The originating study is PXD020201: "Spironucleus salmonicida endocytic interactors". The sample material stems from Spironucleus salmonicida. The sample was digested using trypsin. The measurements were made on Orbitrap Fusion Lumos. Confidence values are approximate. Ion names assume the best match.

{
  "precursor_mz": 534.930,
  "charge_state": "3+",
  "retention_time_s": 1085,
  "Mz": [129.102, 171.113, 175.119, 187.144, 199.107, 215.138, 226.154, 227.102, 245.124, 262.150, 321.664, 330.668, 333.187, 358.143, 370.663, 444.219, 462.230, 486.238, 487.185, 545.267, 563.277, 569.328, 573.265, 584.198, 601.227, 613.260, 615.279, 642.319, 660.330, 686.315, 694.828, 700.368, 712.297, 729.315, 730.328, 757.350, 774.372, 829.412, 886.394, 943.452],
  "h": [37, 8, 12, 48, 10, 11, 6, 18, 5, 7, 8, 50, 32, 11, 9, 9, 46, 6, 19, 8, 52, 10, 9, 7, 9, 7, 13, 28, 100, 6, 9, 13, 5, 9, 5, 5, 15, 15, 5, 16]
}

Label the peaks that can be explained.
y1 +R (175.119); y2 +S (262.150); y3 +A (333.187); y4 +E (462.230); y5 +T (563.277); y6 +P (660.330); y6²⁺ (330.668); y7 +N (774.372); y12²⁺ (694.828); b2 +TL (215.138); b5 +KPE (569.328); b6 +M (700.368); b7 +E (829.412); b8 +N (943.452); y2-NH3 (245.124); y4-H2O (444.219); y5-H2O (545.267); y6-H2O (642.319); y6-H2O²⁺ (321.664); y7-NH3 (757.350); y8-NH3 (886.394); y12-NH3²⁺ (686.315); a2 (187.144); int. PT-CO (171.113); int. PT (199.107); int. KP (226.154); int. PE (227.102); int. PEM (358.143); int. KPEM (486.238); int. PEME (487.185); int. PEMEN (601.227)

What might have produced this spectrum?
TLKPEMENPTEASR
Confidence: 99%